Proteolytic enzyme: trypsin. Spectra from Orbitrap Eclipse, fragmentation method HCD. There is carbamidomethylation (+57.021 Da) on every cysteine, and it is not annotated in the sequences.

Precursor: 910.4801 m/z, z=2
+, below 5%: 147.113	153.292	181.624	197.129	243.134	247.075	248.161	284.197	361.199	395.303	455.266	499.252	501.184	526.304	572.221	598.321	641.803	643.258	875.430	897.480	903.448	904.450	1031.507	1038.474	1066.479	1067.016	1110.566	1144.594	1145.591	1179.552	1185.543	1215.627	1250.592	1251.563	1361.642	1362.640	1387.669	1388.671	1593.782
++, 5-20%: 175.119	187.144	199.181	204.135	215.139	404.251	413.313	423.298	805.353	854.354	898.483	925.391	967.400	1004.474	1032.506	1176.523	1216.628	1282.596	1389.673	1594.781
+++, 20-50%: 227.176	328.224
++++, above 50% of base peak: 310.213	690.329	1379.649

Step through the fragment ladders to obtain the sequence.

In neutral form, the 2+ precursor at m/z 910.4801 has a mass of 1818.946 Da.

y ladder, starting at 19.018 for water plus a proton, read from the C-terminus:
y1 147.113: +128.095 = K
y2 204.135: +57.022 = G
y? 854.354: +650.219 = a gap (residues unknown)
y? 925.391: +71.037 = A
y? 1038.474: +113.083 = L/I
y? 1185.543: +147.069 = F
y? 1282.596: +97.053 = P
y? 1379.649: +97.053 = P
y? 1593.782: +214.133 = a gap that could be L/I + T
Remaining mass between the last y ion and MH+: 226.17 = maybe L/I + L/I

For the b series, read from the N-terminus and start from a proton (1.007):
b2 227.176: +226.169 = maybe L/I + L/I
b3 328.224: +101.048 = T

From b 328.224, y 1379.649 and the neutral mass: 113.09 = L/I

Result: [gap 226.169]TLPPFLA[gap 650.219]GK, incomplete where a mass is shown. L is written for L/I.

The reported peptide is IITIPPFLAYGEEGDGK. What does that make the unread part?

The gap of 226.169 is II, calculated 226.168.
The gap of 650.219 is YGEEGD, calculated 650.218.
Peptide mass: 1818.940 Da (calculated).

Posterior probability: 0.99
Peak assignments: [(147.11, "y1"), (187.14, "IT-CO internal"), (197.13, "IT-H2O internal"), (199.18, "a2"), (204.14, "y2"), (215.14, "IT internal"), (227.18, "b2"), (310.21, "b3-H2O"), (328.22, "b3"), (423.30, "b4-H2O"), (455.27, "IPPF internal"), (526.30, "PPFLA internal"), (641.80, "y12++"), (690.33, "y13++"), (854.35, "y8"), (925.39, "y9"), (1038.47, "y10"), (1185.54, "y11"), (1282.60, "y12"), (1361.64, "y13-H2O"), (1362.64, "y13-H2O M+1"), (1379.65, "y13"), (1593.78, "y15"), (1594.78, "y15 M+1")]